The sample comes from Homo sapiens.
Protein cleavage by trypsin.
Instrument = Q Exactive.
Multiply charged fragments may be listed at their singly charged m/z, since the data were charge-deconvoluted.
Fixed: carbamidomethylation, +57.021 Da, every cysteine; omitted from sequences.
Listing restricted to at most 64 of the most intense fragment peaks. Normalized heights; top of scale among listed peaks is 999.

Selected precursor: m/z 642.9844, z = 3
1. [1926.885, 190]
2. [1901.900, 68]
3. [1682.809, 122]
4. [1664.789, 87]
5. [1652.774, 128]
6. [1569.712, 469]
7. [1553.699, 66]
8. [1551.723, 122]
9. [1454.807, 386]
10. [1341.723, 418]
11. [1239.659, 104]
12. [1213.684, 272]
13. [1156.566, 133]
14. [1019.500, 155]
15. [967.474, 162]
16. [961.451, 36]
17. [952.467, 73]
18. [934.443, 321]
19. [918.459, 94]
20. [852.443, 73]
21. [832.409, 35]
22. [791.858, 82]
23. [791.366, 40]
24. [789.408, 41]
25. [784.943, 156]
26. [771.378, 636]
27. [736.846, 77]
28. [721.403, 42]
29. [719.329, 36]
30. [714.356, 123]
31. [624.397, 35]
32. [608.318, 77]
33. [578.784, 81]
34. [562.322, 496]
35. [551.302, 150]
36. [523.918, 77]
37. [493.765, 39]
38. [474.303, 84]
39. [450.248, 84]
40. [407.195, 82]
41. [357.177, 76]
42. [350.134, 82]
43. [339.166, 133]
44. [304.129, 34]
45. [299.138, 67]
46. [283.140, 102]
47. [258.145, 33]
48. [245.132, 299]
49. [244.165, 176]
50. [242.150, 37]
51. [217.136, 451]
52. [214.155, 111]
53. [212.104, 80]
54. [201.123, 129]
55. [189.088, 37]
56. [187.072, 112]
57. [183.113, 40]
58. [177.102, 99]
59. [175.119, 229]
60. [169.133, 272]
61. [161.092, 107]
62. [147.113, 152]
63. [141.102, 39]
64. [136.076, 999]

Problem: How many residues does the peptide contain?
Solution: Number of residues: 17.

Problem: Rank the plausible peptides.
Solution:
1. IMLPNAMHTEAEDVSLR	high

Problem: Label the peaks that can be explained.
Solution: 175.12: y1, 474.30: y4, 789.41: y7, 918.46: y8, 1019.50: y9, 1156.57: y10, 578.78: y10²⁺, 736.85: y13²⁺, 1569.71: y14, 523.92: y14³⁺, 1682.81: y15, 245.13: b2, 771.38: b7, 1551.72: y14-H2O, 1664.79: y15-H2O, 551.30: b5-H2O, 217.14: a2, 283.14: int. PNA